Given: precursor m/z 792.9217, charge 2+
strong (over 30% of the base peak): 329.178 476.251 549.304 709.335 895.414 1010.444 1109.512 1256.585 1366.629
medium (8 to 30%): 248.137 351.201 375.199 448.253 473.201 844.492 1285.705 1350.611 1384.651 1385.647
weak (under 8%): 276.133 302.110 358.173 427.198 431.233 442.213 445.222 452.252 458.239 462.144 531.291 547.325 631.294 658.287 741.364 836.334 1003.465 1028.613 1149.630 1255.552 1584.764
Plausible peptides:
* GLEPC(+57.02)AISIEVLGAR (60%)
Annotated peaks: y8 (844.492), y10 (1028.613), y12 (1285.705), b7 (741.364)

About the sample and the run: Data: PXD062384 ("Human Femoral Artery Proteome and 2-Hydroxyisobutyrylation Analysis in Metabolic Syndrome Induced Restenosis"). Sample origin: Homo sapiens. Tissue ground in liquid nitrogen, lysed in Triton X-100 buffer with protease inhibitors, acetone precipitated, trypsin digested, reduced and alkylated, desalted on Strata X SPE; Khib peptide enrichment for the modification analysis; timsTOF Pro LC-MS/MS. Cleavage enzyme: trypsin. What were the spectra measured on? timsTOF Pro. Fragment peaks have been charge-reduced to 1+ wherever their charge could be determined.